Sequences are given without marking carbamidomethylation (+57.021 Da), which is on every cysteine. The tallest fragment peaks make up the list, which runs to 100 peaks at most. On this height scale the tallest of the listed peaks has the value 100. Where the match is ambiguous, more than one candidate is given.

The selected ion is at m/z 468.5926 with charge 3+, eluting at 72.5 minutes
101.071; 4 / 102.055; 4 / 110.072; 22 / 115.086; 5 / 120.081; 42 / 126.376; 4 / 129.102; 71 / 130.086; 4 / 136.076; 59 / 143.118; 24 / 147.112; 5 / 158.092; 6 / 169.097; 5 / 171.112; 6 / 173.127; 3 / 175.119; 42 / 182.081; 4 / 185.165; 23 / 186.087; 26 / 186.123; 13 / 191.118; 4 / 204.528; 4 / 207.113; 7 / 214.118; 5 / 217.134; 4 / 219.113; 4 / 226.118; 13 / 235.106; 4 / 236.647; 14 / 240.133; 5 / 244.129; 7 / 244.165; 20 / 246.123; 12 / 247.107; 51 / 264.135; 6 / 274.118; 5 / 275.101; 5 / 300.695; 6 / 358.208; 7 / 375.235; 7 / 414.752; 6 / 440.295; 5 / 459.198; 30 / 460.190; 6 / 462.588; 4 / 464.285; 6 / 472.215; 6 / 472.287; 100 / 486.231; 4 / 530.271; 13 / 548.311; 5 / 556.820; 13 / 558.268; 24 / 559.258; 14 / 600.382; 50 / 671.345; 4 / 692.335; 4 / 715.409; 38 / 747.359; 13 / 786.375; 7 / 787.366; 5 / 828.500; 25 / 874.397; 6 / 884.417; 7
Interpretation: QYANVLDKPLSR
ID confidence: 99%
PTMs: none | Calculated monoisotopic mass: 1402.7569 Da | Cleavages seen: 8 of 11 | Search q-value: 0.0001 | Order not fixed by the main ion series: Q1-Y2, A3-N4, L10-S11
Peak annotations: 101.071 a1, 136.076 immonium Y, 158.092 y1-NH3, 175.119 y1, 186.087 int AN, 186.123 int NV-CO, 207.113 int YA-CO, 214.118 int NV, 235.106 int YA, 236.647 y4²⁺, 244.129 int DK, 264.135 a2, 274.118 b2-H2O, 275.101 b2-NH3, 300.695 y5²⁺, 358.208 y6²⁺, 375.235 y3, 414.752 y7²⁺, 459.198 b4-H2O, 462.588 precursor-H2O³⁺, 464.285 y8²⁺, 472.287 y4, 548.311 y10-NH3²⁺, 556.820 y10²⁺, 558.268 b5-H2O, 600.382 y5, 671.345 b6-H2O, 715.409 y6, 786.375 b7-H2O, 787.366 b7-NH3, 828.500 y7

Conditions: The protein sample was treated with trypsin for digestion. Instrument for these spectra: Q Exactive.